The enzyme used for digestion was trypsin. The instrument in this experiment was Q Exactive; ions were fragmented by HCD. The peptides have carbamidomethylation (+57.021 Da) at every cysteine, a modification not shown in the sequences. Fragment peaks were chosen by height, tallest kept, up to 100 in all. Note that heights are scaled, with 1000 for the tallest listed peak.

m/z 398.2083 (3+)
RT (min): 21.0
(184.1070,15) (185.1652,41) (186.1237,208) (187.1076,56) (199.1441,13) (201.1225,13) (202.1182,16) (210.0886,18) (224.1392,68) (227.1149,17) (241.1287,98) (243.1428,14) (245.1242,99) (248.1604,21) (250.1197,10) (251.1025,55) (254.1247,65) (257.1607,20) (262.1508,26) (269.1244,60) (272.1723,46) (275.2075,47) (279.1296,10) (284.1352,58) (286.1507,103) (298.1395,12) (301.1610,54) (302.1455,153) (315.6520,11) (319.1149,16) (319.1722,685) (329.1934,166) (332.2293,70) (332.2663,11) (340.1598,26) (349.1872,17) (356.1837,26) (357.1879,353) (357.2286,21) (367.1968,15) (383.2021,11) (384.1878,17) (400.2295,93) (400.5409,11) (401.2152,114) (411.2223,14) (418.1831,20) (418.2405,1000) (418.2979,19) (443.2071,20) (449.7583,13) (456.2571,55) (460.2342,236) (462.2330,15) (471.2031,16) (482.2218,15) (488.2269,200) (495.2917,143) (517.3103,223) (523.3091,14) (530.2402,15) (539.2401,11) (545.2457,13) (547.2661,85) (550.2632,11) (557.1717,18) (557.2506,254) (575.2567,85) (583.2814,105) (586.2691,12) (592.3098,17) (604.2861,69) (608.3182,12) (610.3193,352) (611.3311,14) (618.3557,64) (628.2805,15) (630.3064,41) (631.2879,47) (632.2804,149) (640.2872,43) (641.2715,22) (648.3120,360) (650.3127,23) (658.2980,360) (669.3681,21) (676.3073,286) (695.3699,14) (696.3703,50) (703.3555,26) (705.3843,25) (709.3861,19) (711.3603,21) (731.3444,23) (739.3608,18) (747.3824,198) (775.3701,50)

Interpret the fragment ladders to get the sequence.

For precursor m/z 398.2083 and charge 3+: neutral mass 1191.603 Da.

y series, C-terminal residue first, counted from water plus a proton (19.018):
y2 262.1508: +243.1330 = possibly D + K, or R + S (order not shown)
y3 319.1722: +57.0214 = G
y4 418.2405: +99.0683 = V
y5 517.3103: +99.0698 = V
y6 618.3557: +101.0454 = T
y7 705.3843: +87.0286 = S
Step from the last y ion to MH+: 487.23 = an unassigned stretch

Reading from the N-terminal end, the b series starts at a proton (1.007):
b2 286.1507: +285.1434 = possibly E + R, or V + W (order not shown)
b3 357.1879: +71.0372 = A
b4 488.2269: +131.0390 = M
b5 575.2567: +87.0298 = S
b6 676.3073: +101.0506 = T
b7 775.3701: +99.0628 = V

Result: <gap 285.1434>AMSTVVG<gap 243.1330>, incomplete where a mass is shown.

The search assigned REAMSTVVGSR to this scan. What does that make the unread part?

RE accounts for the 285.1434 gap (calc. 285.144).
SR accounts for the 243.1330 gap (calc. 243.133).
Peptide mass: 1191.603 Da (calculated).

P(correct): 99%
Peak identities:
- 199.1441: int VV
- 201.1225: int TV
- 245.1242: y2-NH3
- 262.1508: y2
- 269.1244: b2-NH3
- 279.1296: b5-H2O++
- 286.1507: b2
- 301.1610: y3-H2O
- 302.1455: y3-NH3
- 319.1722: y3
- 329.1934: a3
- 340.1598: b3-NH3
- 357.1879: b3
- 400.2295: y4-H2O
- 401.2152: y4-NH3
- 418.2405: y4
- 460.2342: a4
- 471.2031: b4-NH3
- 488.2269: b4
- 517.3103: y5
- 547.2661: a5
- 557.2506: b5-H2O
- 575.2567: b5
- 618.3557: y6
- 648.3120: a6
- 658.2980: b6-H2O
- 676.3073: b6
- 705.3843: y7
- 747.3824: a7
- 775.3701: b7